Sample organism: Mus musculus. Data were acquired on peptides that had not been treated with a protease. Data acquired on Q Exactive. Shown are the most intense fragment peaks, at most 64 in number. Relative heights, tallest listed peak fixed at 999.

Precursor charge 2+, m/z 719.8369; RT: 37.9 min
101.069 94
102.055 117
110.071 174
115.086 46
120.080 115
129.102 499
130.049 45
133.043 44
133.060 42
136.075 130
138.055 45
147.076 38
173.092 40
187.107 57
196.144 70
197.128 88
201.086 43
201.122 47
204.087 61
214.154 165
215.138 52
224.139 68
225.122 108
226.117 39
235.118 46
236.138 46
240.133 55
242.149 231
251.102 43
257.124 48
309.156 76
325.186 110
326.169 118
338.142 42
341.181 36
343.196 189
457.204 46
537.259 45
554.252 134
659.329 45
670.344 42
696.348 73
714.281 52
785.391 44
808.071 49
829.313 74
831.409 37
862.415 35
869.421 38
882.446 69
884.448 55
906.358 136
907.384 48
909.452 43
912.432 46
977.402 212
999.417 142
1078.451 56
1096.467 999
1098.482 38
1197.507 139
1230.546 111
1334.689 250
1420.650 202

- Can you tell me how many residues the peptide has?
  The peptide has 13 residues.

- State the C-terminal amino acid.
  Threonine, symbol T.

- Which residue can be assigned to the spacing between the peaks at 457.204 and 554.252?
  A difference of 97.048 is observed; it matches proline (P), residue mass 97.053.

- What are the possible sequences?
  QLTPGIDC[Carbamidomethyl]PHEAT (99%)

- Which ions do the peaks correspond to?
  a1 101.07 | y1-18 102.06 | imm H 110.07 | imm C(cam) 133.04 | y2-18 173.09 | internal LT-18 197.13 | internal EA 201.09 | a2 214.15 | internal LT 215.14 | b2-18 224.14 | b2-17 225.12 | internal PH 235.12 | b2 242.15 | b3-18 325.19 | b3-17 326.17 | internal HEA 338.14 | b3 343.20 | y4 457.20 | y5 554.25 | y6 714.28 | y7 829.31 | y9 999.42 | y10-18 1078.45 | y10 1096.47 | y11 1197.51 | b11-18 1230.55

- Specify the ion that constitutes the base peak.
  The annotation at m/z 1096.467 is y10, which stands for the last 10 residues (PGIDCPHEAT), charge 1+.

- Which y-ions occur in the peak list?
  y4, y5, y6, y7, y9, y10 and y11.